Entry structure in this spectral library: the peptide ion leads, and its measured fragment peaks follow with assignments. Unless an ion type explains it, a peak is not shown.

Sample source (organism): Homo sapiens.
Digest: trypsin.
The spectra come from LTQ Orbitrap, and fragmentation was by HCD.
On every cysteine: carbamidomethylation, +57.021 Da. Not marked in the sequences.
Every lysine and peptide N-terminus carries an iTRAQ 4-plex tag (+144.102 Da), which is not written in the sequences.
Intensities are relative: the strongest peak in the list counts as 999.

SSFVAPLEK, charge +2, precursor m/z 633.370
120.081 108 imm F
145.109 214 intact tag
204.146 41 a1
232.141 71 b1
291.215 636 y1
301.164 51 b2-H2O
319.173 101 b2
402.247 289 y2-H2O
420.261 204 y2
438.247 435 a3
448.231 216 b3-H2O
466.242 406 b3
533.342 95 y3
537.315 186 a4
565.310 323 b4
624.370 53 prec-H2O^2+
624.868 54 prec-H2O^2+ isotope
630.394 999 y4
636.347 277 b5
683.427 37 y5-H2O
701.432 490 y5
800.502 92 y6
Confidence: 99%